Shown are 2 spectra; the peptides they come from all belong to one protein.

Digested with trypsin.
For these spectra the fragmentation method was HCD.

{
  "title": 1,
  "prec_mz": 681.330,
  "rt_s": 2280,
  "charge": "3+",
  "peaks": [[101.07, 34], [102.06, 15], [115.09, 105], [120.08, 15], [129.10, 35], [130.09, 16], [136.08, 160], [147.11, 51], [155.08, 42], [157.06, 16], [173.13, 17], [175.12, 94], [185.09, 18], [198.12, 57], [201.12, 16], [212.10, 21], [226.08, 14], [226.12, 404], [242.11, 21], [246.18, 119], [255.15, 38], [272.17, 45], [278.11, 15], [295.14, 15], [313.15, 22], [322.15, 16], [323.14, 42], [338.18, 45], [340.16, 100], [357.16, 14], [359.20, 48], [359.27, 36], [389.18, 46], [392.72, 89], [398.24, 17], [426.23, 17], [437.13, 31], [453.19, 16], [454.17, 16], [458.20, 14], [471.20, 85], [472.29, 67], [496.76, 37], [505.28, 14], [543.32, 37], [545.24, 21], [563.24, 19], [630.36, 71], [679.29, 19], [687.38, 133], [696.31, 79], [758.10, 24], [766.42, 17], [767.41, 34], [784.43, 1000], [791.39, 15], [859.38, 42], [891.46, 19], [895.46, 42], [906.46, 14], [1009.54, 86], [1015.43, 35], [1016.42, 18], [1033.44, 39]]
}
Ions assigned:
y(1): 175.12
y(2): 272.17
y(3): 359.20
y(4): 472.29
y(5): 543.32
y(6): 630.36
y(7): 687.38
y(8): 784.43
y(8)^2: 392.72
y(10): 1009.54
y(10)^2: 505.28
b(2): 212.10
b(3): 340.16
b(4): 471.20
b(6): 696.31
b(7): 859.38
b(9): 1033.44
y(2)-NH3: 255.15
y(8)-H2O: 766.42
y(8)-NH3: 767.41
y(9)-NH3: 895.46
y(10)-NH3^2: 496.76
b(3)-H2O: 322.15
b(3)-NH3: 323.14
b(4)-H2O: 453.19
b(4)-NH3: 454.17
b(6)-NH3: 679.29
b(9)-H2O: 1015.43
b(9)-NH3: 1016.42
int(PG): 155.08
int(LS-CO): 173.13
int(SP): 185.09
int(PQ-CO): 198.12
int(LS): 201.12
int(PQ): 226.12
int(PGS): 242.11
int(SPQ-H2O): 295.14
int(SPQ): 313.15
int(PQM): 357.16
int(PQY): 389.18
int(PGSAL): 426.23
int(PQYSS): 563.24
immonium Q: 101.07
immonium Y: 136.08
Peptide: NPQMPQYSSPQPGSALSPR
Match confidence: high, 99%
Close rivals: none in contention

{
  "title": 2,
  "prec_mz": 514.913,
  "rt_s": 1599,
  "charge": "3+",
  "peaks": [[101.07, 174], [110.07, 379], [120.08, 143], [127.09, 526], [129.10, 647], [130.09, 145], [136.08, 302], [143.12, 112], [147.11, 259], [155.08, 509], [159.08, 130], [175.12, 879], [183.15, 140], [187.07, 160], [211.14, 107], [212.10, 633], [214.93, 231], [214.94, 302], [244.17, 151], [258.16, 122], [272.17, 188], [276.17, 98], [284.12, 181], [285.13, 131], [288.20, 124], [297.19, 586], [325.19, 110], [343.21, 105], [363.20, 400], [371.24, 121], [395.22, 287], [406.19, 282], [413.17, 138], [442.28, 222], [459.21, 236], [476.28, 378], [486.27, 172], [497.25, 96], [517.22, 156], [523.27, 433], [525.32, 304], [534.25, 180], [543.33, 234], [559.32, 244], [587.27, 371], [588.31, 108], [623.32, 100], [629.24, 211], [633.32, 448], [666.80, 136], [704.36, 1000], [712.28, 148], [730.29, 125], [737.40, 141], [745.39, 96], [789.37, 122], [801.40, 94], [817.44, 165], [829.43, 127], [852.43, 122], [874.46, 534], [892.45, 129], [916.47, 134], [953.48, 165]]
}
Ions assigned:
y(1): 175.12
y(2): 276.17
y(3): 363.20
y(4): 476.28
y(5): 623.32
b(3): 371.24
b(4): 442.28
b(5): 543.33
y(2)-H2O: 258.16
y(5)-CH4SO: 559.32
y(7)-CH4SO: 789.37
b(2)-NH3^2: 127.09
b(5)-H2O: 525.32
Peptide: RITATM[Oxidation]DDM[Oxidation]LSTR
Match confidence: high, 99%
Close rivals: none in contention
Looks chimeric with: GPGLAVQSGDK/2 at m/z 514.77, with y(1) 147.11, b(2) 155.08, b(3) 212.10, b(4) 325.19, y(4) 406.19, y(5) 534.25, y(6) 633.32, y(7) 704.36, y(8) 817.44, y(9) 874.46

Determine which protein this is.
AT-rich interactive domain-containing protein 1A (ARID1A, O14497, Homo sapiens).